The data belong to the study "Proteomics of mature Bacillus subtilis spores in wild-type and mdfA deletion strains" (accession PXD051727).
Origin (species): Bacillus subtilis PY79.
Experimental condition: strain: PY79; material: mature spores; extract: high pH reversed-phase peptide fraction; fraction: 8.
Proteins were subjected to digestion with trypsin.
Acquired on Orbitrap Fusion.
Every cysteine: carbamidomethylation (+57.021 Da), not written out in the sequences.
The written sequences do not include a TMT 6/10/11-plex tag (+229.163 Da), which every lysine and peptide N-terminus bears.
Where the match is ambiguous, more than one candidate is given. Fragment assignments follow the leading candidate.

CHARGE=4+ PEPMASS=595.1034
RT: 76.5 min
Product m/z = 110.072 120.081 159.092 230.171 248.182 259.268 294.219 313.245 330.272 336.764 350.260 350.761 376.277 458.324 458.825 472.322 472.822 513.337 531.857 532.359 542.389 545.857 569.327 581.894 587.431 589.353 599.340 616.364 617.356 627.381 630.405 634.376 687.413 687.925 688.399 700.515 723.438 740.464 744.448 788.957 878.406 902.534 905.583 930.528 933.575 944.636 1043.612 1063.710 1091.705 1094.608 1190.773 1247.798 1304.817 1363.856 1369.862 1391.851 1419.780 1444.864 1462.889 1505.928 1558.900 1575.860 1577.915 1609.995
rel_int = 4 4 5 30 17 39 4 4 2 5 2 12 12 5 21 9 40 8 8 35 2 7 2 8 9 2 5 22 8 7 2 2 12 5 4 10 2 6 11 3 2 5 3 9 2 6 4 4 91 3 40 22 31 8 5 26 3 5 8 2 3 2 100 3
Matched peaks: 376.277 y1 | 616.364 y4 | 587.431 b1 | 294.219 b1++ | 700.515 b2 | 350.761 b2++ | 944.636 b4 | 472.822 b4++ | 1091.705 b5 | 1190.773 b6 | 1247.798 b7 | 1304.817 b8 | 1391.851 b9 | 1462.889 b10 | 1577.915 b11 | 599.340 y4-NH3 | 723.438 b10-NH3++ | 1063.710 a5 | 1363.856 a9 | 120.081 immonium F | 230.171 tag ion
Peptide call: KIPFFVGGSADLAGS[-18.0106]NK, 0.85
PTMs: dehydration on S15 | Error: +3.0 ppm | Intensity explained: 62% | Backbone bonds with an ion: 12 of 16 | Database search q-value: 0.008 | Source protein: Transketolase (tkt, P45694) | Location: 370-386 | Order taken from the database: P3-F4, L12-A13, G14-N16